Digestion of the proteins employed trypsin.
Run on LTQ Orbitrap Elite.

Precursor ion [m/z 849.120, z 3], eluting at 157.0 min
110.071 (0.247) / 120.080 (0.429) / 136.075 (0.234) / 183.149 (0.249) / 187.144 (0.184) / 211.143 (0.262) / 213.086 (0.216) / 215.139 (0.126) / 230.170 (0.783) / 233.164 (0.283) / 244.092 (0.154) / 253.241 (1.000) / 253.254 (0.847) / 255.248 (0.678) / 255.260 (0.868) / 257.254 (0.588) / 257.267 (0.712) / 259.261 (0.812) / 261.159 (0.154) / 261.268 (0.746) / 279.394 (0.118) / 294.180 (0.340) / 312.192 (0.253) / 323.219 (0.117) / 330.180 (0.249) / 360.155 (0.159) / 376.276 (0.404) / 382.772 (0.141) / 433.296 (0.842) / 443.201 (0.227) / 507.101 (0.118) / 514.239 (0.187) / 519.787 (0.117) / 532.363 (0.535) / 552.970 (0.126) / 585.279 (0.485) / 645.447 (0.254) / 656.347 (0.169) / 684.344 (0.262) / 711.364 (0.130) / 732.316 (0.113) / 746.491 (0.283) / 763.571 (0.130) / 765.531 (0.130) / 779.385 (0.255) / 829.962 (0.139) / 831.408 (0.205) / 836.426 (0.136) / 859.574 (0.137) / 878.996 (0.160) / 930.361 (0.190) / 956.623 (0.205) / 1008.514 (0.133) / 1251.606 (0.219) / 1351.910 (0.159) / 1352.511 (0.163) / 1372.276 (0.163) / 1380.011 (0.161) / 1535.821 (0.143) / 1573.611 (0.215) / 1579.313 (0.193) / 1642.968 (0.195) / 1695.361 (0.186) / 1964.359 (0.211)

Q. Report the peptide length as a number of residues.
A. The peptide is 22 residues long.

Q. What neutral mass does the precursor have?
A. Result 2544.338 Da; calc: (m/z − 1.00728) × 3.

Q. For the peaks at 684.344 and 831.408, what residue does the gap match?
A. The match is phenylalanine (F): gap 147.064, residue mass 147.068.

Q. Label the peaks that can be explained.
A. y2 (433.296) | cleaved tag (230.170) | y3 (532.363) | b6 (585.279) | imm(F) (120.080) | y1 (376.276) | internal-PLT-H2O (294.180) | y5 (746.491) | b7 (684.344) | y4 (645.447) | internal-PLT (312.192) | imm(H) (110.071) | b4 (443.201) | y7 (956.623) | b8 (831.408) | b5 (514.239) | a7 (656.347) | y6 (859.574)

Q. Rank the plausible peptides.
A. FTHGAAVFTINEDADPLTLVGK[+229.1629] - 0.99

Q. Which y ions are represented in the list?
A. y1, y2, y3, y4, y5, y6 and y7.

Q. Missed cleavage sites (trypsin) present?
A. Missed sites: 0.

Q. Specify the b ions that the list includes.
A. b4, b5, b6, b7 and b8.

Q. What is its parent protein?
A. Protocadherin Fat 4 (MGAL_10B040811, A0A8B6CNR6), residues 2597 to 2618.